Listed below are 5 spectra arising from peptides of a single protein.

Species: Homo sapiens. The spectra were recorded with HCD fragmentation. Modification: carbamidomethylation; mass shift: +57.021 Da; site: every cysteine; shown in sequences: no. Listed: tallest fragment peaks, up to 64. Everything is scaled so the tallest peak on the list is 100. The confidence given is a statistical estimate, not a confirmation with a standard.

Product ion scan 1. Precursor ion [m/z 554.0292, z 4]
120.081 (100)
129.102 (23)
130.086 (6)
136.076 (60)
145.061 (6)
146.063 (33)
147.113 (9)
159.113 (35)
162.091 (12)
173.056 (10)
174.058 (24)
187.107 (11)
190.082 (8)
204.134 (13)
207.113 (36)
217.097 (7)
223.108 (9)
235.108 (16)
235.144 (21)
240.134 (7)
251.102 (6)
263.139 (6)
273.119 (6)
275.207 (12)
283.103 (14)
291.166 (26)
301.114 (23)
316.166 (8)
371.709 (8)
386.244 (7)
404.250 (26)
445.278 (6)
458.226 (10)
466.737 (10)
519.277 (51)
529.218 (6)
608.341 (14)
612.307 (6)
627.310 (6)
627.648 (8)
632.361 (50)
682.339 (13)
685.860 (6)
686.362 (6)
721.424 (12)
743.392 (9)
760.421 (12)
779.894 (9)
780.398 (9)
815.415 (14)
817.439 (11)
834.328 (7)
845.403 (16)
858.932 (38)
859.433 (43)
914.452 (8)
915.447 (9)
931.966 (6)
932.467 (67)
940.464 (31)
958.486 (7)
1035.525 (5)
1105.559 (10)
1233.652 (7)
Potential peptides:
1. FSVYSASTHKFLYYDEKK (confidence 99%)
Fragment assignments: 147.11 [y1]; 275.21 [y2]; 404.25 [y3]; 519.28 [y4]; 682.34 [y5]; 845.40 [y6]; 958.49 [y7]; 1105.56 [y8]; 1233.65 [y9]; 685.86 [y10^2]; 779.89 [y12^2]; 815.42 [y13^2]; 858.93 [y14^2]; 940.46 [y15^2]; 627.31 [y15^3]; 235.11 [b2]; 129.10 [y1-H2O]; 130.09 [y1-NH3]; 386.24 [y3-H2O]; 217.10 [b2-H2O]; 316.17 [b3-H2O]; 207.11 [a2]; 159.11 [internal SV-CO]; 187.11 [internal SV]; 223.11 [internal YS-CO]; 235.14 [internal VY-CO]; 251.10 [internal YS]; 263.14 [internal VY]; 120.08 [imm F]; 136.08 [imm Y]; 627.65 [y15^3 isotope]; 686.36 [y10^2 isotope]; 780.40 [y12^2 isotope]; 859.43 [y14^2 isotope]

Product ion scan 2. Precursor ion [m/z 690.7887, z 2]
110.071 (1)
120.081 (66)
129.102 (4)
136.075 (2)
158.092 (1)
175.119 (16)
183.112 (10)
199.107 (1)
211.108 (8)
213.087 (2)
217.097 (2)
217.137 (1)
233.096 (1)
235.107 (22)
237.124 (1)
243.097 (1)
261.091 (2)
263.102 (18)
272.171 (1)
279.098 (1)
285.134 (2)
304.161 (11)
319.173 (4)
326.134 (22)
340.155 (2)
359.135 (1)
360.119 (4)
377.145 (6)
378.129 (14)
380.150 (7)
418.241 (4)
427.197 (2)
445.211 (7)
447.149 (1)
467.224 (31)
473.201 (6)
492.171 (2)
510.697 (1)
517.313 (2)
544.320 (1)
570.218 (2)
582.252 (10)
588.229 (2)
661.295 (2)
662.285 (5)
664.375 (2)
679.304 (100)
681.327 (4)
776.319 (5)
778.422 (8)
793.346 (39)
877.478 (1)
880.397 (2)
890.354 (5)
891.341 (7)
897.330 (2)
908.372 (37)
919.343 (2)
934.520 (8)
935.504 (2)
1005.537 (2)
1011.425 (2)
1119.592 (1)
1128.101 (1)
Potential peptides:
1. (pyro)-QVDFDNPDYER (confidence 99%)
Fragment assignments: 175.12 [y1]; 304.16 [y2]; 467.22 [y3]; 582.25 [y4]; 679.30 [y5]; 340.16 [y5^2]; 793.35 [y6]; 908.37 [y7]; 211.11 [b2]; 326.13 [b3]; 473.20 [b4]; 588.23 [b5]; 158.09 [y1-NH3]; 661.30 [y5-H2O]; 776.32 [y6-NH3]; 890.35 [y7-H2O]; 891.34 [y7-NH3]; 570.22 [b5-H2O]; 897.33 [b8-NH3]; 183.11 [a2]; 445.21 [a4]; 213.09 [internal PD]; 235.11 [internal DF-CO]; 263.10 [internal DF]; 279.10 [internal DY]; 377.15 [internal FDN]; 378.13 [internal DFD]; 492.17 [internal DFDN]; 120.08 [imm F]; 136.08 [imm Y]

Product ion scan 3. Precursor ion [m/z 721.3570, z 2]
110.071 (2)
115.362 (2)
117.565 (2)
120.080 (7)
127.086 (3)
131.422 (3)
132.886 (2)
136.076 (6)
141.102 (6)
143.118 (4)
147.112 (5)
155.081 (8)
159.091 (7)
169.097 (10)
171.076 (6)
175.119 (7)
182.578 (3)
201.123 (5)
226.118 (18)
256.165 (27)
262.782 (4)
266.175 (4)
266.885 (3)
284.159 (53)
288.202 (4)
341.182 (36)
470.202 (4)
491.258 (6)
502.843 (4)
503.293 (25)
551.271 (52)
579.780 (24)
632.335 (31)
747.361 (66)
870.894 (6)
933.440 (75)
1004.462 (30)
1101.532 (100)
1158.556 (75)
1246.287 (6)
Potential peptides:
1. (ac)-GALGPAWDESQLR (confidence 99%)
Fragment assignments: 175.12 [y1]; 288.20 [y2]; 503.29 [y4]; 632.34 [y5]; 747.36 [y6]; 933.44 [y7]; 1101.53 [y9]; 551.27 [y9^2]; 1158.56 [y10]; 579.78 [y10^2]; 171.08 [b2]; 284.16 [b3]; 341.18 [b4]; 491.26 [b6-H2O]; 256.17 [a3]; 127.09 [internal GP-CO]; 141.10 [internal PA-CO]; 155.08 [internal GP]; 169.10 [internal PA]; 226.12 [internal GPA]; 470.20 [internal PAWD]; 159.09 [imm W]

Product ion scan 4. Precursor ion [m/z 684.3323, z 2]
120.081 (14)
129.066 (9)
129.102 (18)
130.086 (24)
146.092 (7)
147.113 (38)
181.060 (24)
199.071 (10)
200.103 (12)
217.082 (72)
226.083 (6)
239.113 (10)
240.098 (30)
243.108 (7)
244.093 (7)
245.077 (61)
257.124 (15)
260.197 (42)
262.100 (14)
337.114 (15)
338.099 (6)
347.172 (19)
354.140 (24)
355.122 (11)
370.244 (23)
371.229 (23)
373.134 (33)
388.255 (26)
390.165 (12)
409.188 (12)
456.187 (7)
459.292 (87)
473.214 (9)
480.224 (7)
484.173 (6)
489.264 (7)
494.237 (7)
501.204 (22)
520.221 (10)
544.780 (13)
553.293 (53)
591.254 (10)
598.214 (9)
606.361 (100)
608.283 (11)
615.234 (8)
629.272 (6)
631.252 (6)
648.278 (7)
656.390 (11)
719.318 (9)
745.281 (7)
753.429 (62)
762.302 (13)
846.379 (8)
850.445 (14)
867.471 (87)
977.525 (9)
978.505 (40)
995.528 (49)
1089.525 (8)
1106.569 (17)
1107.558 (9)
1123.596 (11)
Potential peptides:
1. DEQQNFFAQIK (confidence 99%)
Fragment assignments: 147.11 [y1]; 260.20 [y2]; 388.26 [y3]; 459.29 [y4]; 606.36 [y5]; 753.43 [y6]; 867.47 [y7]; 995.53 [y8]; 1123.60 [y9]; 245.08 [b2]; 373.13 [b3]; 615.23 [b5]; 762.30 [b6]; 129.10 [y1-H2O]; 130.09 [y1-NH3]; 370.24 [y3-H2O]; 371.23 [y3-NH3]; 850.45 [y7-NH3]; 978.51 [y8-NH3]; 1106.57 [y9-NH3]; 355.12 [b3-H2O]; 598.21 [b5-NH3]; 745.28 [b6-NH3]; 217.08 [a2]; 200.10 [internal AQ]; 243.11 [internal QN]; 257.12 [internal QQ]; 347.17 [internal FAQ]; 409.19 [internal NFF]; 480.22 [internal NFFA]; 494.24 [internal FFAQ]; 120.08 [imm F]

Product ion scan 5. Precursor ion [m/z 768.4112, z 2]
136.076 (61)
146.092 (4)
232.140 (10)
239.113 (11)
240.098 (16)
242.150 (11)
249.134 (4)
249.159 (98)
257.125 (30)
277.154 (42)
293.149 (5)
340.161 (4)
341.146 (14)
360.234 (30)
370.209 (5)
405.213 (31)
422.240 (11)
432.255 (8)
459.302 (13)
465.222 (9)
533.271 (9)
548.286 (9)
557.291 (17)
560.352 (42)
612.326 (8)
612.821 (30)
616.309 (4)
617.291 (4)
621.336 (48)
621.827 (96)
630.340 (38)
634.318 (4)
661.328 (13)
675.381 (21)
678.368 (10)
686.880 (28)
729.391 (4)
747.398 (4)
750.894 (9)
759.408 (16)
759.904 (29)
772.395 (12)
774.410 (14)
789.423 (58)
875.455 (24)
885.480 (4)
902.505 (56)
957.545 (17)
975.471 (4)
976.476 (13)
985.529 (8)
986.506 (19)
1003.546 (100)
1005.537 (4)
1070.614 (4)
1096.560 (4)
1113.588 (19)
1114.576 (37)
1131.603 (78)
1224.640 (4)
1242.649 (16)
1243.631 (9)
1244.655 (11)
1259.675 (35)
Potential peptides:
1. YLQQTLNDTVGRK (confidence 99%)
Fragment assignments: 360.23 [y3]; 459.30 [y4]; 560.35 [y5]; 675.38 [y6]; 789.42 [y7]; 902.51 [y8]; 1003.55 [y9]; 1131.60 [y10]; 1259.68 [y11]; 630.34 [y11^2]; 686.88 [y12^2]; 277.15 [b2]; 405.21 [b3]; 533.27 [b4]; 634.32 [b5]; 747.40 [b6]; 976.48 [b8]; 772.40 [y7-NH3]; 885.48 [y8-NH3]; 985.53 [y9-H2O]; 1113.59 [y10-H2O]; 1114.58 [y10-NH3]; 1242.65 [y11-NH3]; 621.34 [y11-H2O^2]; 621.83 [y11-NH3^2]; 678.37 [y12-NH3^2]; 616.31 [b5-H2O]; 617.29 [b5-NH3]; 729.39 [b6-H2O]; 249.16 [a2]; 759.41 [p-H2O^2]; 759.90 [p-NH3^2]; 242.15 [internal LQ]; 257.13 [internal QQ]; 370.21 [internal LQQ]; 136.08 [imm Y]

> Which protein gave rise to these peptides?
Hypoxia-inducible factor 1-alpha inhibitor (HIF1AN, Q9NWT6).

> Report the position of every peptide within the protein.
GALGPAWDESQLR (21-33), FSVYSASTHKFLYYDEKK (90-107), YLQQTLNDTVGRK (145-157), DEQQNFFAQIK (201-211), QVDFDNPDYER (241-251).

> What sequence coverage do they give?
covered=66; length=349 residues; coverage=19%